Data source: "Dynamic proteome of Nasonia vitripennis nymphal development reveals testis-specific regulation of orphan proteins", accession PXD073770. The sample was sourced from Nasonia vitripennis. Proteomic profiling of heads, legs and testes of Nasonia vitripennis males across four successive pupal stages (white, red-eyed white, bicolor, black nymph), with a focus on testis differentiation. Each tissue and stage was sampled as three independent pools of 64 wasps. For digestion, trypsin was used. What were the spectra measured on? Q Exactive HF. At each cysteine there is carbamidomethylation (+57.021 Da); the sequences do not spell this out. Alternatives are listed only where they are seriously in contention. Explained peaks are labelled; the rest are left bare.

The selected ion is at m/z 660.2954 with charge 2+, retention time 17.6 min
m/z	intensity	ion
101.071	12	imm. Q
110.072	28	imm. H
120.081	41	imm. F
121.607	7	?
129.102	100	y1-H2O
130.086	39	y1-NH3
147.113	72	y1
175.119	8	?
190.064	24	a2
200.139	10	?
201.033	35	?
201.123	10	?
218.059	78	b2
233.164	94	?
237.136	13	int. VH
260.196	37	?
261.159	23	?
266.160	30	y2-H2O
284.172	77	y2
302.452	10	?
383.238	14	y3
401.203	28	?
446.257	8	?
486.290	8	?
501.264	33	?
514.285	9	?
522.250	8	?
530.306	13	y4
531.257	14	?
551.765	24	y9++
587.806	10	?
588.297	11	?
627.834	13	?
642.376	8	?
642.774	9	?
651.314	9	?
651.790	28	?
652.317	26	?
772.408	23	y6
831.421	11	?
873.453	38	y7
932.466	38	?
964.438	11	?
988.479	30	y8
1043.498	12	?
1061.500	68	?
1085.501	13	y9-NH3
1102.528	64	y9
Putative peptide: GCNDTNQFVHK (prob. 99%)
PTMs: only the fixed ones; Error: +2.9 ppm; Share of listed intensity explained: 55%; Source protein: COP9 signalosome complex subunit 6 (100122872, A0A7M7GBS3); Residues the ladder does not order: G1-C2, N6-Q7